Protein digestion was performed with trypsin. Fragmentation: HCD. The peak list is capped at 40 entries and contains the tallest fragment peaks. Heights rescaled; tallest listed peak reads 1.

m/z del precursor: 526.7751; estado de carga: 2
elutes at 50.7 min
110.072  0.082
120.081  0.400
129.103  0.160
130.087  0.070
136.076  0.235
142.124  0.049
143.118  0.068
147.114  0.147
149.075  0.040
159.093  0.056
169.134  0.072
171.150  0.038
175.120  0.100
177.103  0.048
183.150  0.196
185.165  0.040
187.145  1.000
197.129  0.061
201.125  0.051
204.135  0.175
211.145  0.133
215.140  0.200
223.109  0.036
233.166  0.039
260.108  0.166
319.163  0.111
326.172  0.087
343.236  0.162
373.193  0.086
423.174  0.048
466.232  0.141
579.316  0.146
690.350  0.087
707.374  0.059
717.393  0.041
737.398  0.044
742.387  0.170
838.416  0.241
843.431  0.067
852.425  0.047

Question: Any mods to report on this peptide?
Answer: The answer is no.

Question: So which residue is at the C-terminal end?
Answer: K, lysine.

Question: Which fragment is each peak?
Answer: 147.114 is y1 | 204.135 is y2 | 319.163 is y3 | 466.232 is y4 | 579.316 is y5 | 707.374 is y6 | 838.416 is y7 | 215.140 is b2 | 129.103 is y1-H2O | 130.087 is y1-NH3 | 690.350 is y6-NH3 | 197.129 is b2-H2O | 187.145 is a2 | 260.108 is internal MQ | 373.193 is internal IMQ | 120.081 is F immonium

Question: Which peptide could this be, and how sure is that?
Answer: {"TIMQLFDGK": 0.99}

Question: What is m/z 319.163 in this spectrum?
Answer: m/z 319.163 is due to y3, that is, the last 3 residues (DGK), charge 1+.

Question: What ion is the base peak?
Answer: m/z 187.145 = a2; the first 2 residues (TI), charge 1+, minus CO.

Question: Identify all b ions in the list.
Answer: b2.

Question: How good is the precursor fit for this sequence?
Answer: The computed m/z is 526.7759; the error is therefore -1.5 ppm.